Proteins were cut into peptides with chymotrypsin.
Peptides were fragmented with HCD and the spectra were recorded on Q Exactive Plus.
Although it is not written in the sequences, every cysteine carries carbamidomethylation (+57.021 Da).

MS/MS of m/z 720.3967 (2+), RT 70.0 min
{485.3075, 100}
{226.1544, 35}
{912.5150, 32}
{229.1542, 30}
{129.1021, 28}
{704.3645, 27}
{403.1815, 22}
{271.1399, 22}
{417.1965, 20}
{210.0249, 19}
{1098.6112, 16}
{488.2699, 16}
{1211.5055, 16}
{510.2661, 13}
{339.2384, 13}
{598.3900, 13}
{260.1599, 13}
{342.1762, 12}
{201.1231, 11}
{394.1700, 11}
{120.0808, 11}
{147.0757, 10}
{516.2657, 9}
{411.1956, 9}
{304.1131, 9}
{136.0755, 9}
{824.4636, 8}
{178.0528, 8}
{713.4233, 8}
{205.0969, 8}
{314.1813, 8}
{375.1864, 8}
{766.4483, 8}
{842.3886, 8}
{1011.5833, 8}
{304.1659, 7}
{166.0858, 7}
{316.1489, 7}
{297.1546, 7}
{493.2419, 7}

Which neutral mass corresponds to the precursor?
The value is 1438.779 Da, the product of (m/z − 1.00728) and 2.

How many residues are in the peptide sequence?
Its length is 14 residues.

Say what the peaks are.
a2 129.1021, y1 147.0757, internal-PK 226.1544, y2 260.1599, b3 271.1399, a4 314.1813, internal-IPK 339.2384, b4 342.1762, b5-H2O 411.1956, y4 485.3075, b6-H2O 510.2661, y5 598.3900, y6 713.4233, b9 842.3886, y8 912.5150, y9 1011.5833, y10 1098.6112

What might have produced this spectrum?
1. VGNASVAQDIPKLQ [near certain, 99%]

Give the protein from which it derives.
Dual specificity protein phosphatase 3 (DUSP3, P51452), residues 39 to 52.

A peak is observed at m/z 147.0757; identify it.
m/z 147.0757 represents y1, namely the last residue (Q), charge 1+.